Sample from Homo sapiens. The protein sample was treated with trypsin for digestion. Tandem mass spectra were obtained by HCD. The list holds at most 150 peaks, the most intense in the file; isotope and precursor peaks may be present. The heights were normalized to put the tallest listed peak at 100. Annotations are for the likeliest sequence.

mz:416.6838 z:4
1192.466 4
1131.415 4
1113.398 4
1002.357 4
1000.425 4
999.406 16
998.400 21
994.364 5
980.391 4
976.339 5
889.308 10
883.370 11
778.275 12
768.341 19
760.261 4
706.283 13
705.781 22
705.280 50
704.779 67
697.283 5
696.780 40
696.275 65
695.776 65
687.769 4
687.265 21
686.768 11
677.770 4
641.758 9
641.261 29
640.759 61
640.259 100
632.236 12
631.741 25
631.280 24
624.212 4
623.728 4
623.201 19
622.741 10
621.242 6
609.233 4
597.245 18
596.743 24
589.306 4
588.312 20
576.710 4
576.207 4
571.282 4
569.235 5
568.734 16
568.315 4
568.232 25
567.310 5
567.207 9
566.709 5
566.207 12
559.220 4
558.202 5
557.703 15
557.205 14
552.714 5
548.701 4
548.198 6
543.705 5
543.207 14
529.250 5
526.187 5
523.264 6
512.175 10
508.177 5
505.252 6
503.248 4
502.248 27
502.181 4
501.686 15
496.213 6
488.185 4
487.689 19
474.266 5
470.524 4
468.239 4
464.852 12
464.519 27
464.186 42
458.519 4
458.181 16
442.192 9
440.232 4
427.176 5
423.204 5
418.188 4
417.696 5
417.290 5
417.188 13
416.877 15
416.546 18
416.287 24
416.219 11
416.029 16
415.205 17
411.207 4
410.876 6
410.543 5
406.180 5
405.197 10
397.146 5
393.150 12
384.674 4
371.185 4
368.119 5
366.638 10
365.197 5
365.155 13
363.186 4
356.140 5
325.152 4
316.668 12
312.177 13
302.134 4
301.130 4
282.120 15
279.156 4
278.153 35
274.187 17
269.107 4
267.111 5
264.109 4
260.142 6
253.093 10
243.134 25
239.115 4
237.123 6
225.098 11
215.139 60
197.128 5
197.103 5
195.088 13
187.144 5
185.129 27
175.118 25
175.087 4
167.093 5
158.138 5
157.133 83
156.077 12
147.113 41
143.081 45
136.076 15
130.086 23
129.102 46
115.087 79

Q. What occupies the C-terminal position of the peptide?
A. Lysine, symbol K.

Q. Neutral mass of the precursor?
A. 1662.706 Da, found by subtracting 1.00728 from the m/z and multiplying the difference by 4.

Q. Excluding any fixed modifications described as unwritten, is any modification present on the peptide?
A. No, there is none to report.

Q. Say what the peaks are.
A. y1 +K (147.113), y2 +M (278.153), y4 +SH (502.248), y5 +E (631.280), y6 +H (768.341), y6^2+ (384.674), y7 +D (883.370), y7^2+ (442.192), y8 +D (998.400), y9^2+ +H (568.232), y10 +G (1192.466), y10^2+ (596.743), y11^2+ +S (640.259), y11^3+ (427.176), y12^2+ +E (704.779), b2 +AA (143.081), y1-H2O (129.102), y1-NH3 (130.086), y2-H2O (260.142), y8-H2O (980.391), y9-H2O^2+ (559.220), y11-NH3^2+ (631.741), y12-H2O^2+ (695.776), a2 (115.087), int AI-CO (157.133), int GH-CO (167.093), int AI (185.129), int GH (195.088), int SH-CO (197.103), int IE-CO (215.139), int SH (225.098), int HE-CO (239.115), int IE (243.134), int HD (253.093), int SGH-H2O (264.109), int HE (267.111), int HM (269.107), int SGH (282.120), int SHM (356.140), int HDD (368.119), int SGHD (397.146), int AI-CO 13C (158.138), y2 13C (279.156), y4 13C (503.248), y9^2+ 13C (568.734), y9^2+ 13C2 (569.235), y10^2+ 13C (597.245), y11^2+ 13C (640.759), y11^2+ 13C2 (641.261), y11^2+ 13C3 (641.758), y12-H2O^2+ 13C (696.275), y12-H2O^2+ 13C2 (696.780), y12-H2O^2+ 13C3 (697.283), y12^2+ 13C (705.280), y12^2+ 13C2 (705.781), y12^2+ 13C3 (706.283), y8 13C (999.406)

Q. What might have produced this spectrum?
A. AAIESGHDDHESHMK
Estimated confidence: secure
Competing matches: none close